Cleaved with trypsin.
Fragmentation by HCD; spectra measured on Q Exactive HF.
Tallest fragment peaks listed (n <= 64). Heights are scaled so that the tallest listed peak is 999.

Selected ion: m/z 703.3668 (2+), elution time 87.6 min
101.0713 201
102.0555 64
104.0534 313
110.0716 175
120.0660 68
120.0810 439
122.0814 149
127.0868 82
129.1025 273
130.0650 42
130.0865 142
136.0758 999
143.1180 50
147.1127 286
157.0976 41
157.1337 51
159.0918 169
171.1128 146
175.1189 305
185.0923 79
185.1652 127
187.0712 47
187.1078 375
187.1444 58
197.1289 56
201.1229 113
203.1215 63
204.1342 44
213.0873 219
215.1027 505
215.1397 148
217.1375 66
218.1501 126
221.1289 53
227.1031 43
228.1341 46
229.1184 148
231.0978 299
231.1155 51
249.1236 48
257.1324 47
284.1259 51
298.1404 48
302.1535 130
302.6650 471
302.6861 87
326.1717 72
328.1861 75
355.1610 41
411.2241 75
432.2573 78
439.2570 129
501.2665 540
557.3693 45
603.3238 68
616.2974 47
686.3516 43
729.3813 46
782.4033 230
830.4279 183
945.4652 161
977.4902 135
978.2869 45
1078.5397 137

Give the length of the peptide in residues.
Length: 13 residues.

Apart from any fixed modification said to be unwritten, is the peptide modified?
No modifications to list.

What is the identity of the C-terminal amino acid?
Residue: lysine (K).

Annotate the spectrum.
147.1127 y1 +K
218.1501 y2 +A
501.2665 y5 +PAD
616.2974 y6 +D
729.3813 y7 +I
830.4279 y8 +T
977.4902 y9 +F
1078.5397 y10 +T
215.1027 b2 +DV
328.1861 b3 +L
129.1025 y1-18
130.0865 y1-17
201.1229 y2-17
411.2241 b4-18
187.1078 a2
284.1259 int DPA
326.1717 int IDP
355.1610 int PADA
120.0810 imm(F)

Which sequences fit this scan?
DVLTFTIDPADAK
Reliability: secure